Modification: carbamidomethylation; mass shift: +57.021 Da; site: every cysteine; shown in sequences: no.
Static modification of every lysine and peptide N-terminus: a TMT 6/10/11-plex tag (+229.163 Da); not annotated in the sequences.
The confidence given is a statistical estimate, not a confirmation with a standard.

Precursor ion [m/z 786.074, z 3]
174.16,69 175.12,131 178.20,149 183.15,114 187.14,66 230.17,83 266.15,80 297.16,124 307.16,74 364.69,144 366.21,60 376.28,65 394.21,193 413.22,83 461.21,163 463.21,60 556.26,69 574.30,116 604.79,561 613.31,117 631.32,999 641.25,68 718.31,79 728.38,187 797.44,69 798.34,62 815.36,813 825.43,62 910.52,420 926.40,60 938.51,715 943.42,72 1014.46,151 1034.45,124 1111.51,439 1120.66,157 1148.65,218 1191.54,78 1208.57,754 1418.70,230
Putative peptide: GEGTGPPLPLPPAQPGAEGGGDR
How sure: 99%
Alternative assignments: nothing close
Chemical formula: C99[13C]4H163N28[15N]O34 | Calculated mass: 2355.2022 Da | Matched intensity: 88% | From protein: ATPase family AAA domain-containing protein 3A (Atad3a, Q925I1) | Protein positions: 12-34
Ion assignments: 631.32 (b5) | 815.36 (y9) | 1208.57 (y13) | 938.51 (b8) | 604.79 (y13++) | 1111.51 (y12) | 910.52 (a8) | 1418.70 (y15) | 1148.65 (b10) | 394.21 (internal PPAQ) | 728.38 (b6) | 461.21 (y5) | 1120.66 (a10) | 1014.46 (y11) | 175.12 (y1) | 297.16 (internal PAQ) | 613.31 (b5-H2O) | 574.30 (b4) | 230.17 (intact tag) | 266.15 (internal PPA) | 718.31 (y8) | 1191.54 (y13-NH3) | 943.42 (y10) | 797.44 (a7) | 556.26 (y12++) | 798.34 (y9-NH3) | 825.43 (b7) | 463.21 (y10-H2O++) | 926.40 (y10-NH3)

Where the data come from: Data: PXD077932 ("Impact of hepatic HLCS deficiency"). The sample material stems from Mus musculus. Proteolytic enzyme: trypsin. MS instrument: Orbitrap Fusion Lumos | fragmentation: HCD.